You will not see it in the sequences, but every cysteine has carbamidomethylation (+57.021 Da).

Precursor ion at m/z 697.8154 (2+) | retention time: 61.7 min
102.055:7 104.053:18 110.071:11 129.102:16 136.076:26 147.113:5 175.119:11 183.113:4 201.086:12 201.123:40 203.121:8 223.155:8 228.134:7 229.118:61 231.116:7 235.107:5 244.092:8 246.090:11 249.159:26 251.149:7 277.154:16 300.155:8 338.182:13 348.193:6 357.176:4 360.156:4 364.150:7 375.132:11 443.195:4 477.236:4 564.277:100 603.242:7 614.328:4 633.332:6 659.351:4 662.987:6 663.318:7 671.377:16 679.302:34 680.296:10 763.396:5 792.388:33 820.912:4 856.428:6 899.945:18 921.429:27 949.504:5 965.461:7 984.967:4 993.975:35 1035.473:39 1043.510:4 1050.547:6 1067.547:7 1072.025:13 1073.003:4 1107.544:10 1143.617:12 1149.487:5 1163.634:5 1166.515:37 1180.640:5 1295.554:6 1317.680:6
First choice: VEMNELDPEYR
How sure: 99%
Competing matches: n/a
PTMs: none
Formula: C59H91N15O22S
Calculated mass: 1393.6184 Da
Precursor error: -1.5 ppm
Bonds covered: 9 of 10
Observed mass: 1393.616 Da
Order not shown by the fragments: P8-E9
Assignments: 102.06 -> immonium E | 104.05 -> immonium M | 136.08 -> immonium Y | 175.12 -> y1 | 201.12 -> a2 | 229.12 -> b2 | 244.09 -> internal NE | 246.09 -> internal MN | 338.18 -> y2 | 357.18 -> internal NEL | 360.16 -> b3 | 375.13 -> internal EMN | 564.28 -> y4 | 603.24 -> b5 | 679.30 -> y5 | 792.39 -> y6 | 921.43 -> y7 | 1035.47 -> y8 | 1149.49 -> y9-NH3 | 1166.52 -> y9 | 1295.55 -> y10
Likely also present: IYAEVAGVGMSADAHHLTASHPEGLGAK (4+, m/z 698.10): 147.11 -> y1 | 277.15 -> b2 | 348.19 -> b3 | 477.24 -> b4 | 1067.55 -> y11 | 1317.68 -> y13

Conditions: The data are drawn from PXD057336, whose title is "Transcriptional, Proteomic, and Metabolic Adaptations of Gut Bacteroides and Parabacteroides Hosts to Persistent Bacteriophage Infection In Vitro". Enzyme used for proteolysis: trypsin. Which instrument and fragmentation? Orbitrap Exploris 480 and HCD.